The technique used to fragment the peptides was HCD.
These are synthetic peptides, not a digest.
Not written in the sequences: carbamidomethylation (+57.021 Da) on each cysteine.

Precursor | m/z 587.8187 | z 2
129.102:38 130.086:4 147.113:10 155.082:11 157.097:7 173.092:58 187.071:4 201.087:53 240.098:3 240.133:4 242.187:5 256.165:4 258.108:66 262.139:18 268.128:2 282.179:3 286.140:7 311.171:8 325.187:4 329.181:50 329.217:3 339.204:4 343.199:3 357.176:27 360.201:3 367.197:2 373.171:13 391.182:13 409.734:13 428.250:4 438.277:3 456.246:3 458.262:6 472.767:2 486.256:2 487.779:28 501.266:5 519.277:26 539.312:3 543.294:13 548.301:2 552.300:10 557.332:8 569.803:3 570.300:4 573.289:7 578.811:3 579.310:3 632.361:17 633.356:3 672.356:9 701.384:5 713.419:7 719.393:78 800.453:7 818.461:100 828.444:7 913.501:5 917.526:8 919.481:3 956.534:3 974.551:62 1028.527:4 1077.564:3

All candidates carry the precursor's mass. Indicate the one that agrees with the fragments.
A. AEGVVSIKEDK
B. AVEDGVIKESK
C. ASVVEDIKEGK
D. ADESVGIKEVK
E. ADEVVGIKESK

A.

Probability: 0.99
Ions assigned: 147.113 -> y1, 262.139 -> y2, 391.182 -> y3, 519.277 -> y4, 632.361 -> y5, 719.393 -> y6, 360.201 -> y6++, 818.461 -> y7, 409.734 -> y7++, 917.526 -> y8, 974.551 -> y9, 487.779 -> y9++, 552.300 -> y10++, 201.087 -> b2, 258.108 -> b3, 357.176 -> b4, 456.246 -> b5, 913.501 -> b9, 1028.527 -> b10, 129.102 -> y1-H2O, 130.086 -> y1-NH3, 373.171 -> y3-H2O, 501.266 -> y4-H2O, 701.384 -> y6-H2O, 800.453 -> y7-H2O, 956.534 -> y9-H2O, 543.294 -> y10-H2O++, 240.098 -> b3-H2O, 173.092 -> a2, 329.181 -> a4, 428.250 -> a5, 578.811 -> precursor-H2O++, 579.310 -> precursor-NH3++, 157.097 -> internal-GV, 187.071 -> internal-EG, 242.187 -> internal-IK, 256.165 -> internal-GVV, 268.128 -> internal-EGV-H2O, 286.140 -> internal-EGV, 329.217 -> internal-SIK, 343.199 -> internal-GVVS, 458.262 -> internal-SIKE, 486.256 -> internal-IKED